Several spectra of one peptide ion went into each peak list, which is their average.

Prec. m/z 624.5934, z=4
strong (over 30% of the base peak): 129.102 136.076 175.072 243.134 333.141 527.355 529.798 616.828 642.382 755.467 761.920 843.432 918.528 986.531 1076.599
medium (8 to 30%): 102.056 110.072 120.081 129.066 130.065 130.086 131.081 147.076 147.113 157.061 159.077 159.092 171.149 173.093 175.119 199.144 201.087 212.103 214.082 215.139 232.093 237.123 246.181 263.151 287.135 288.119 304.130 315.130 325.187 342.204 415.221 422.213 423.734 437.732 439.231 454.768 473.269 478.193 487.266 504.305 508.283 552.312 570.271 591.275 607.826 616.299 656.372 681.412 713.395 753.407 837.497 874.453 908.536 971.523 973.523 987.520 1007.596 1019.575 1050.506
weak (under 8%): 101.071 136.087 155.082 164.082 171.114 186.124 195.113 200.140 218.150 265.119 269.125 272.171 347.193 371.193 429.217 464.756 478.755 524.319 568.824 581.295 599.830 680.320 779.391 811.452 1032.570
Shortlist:
1) KGKPNYWVPNLNLKPENNITR [confident, 99%]
Modified residues: none; Molecular formula: C113H179N33O31
Matched peaks: 136.076 is imm. Y | 843.432 is y7 | 761.920 is y13^2 | 508.283 is y13^3 | 159.092 is imm. W | 175.119 is y1 | 102.056 is imm. E | 971.523 is y8 | 973.523 is b8 | 713.395 is y12^2 | 439.231 is PNLN internal | 656.372 is y11^2 | 487.266 is b8^2 | 874.453 is b7 | 753.407 is y13-NH3^2 | 552.312 is PNLNL internal | 437.732 is b7^2 | 325.187 is PNL internal | 429.217 is b7-NH3^2 | 478.755 is b8-NH3^2 | 811.452 is y14^2 | 599.830 is y10^2 | 186.124 is b2

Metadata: The biological material was derived from Escherichia coli. The fragments were produced by HCD.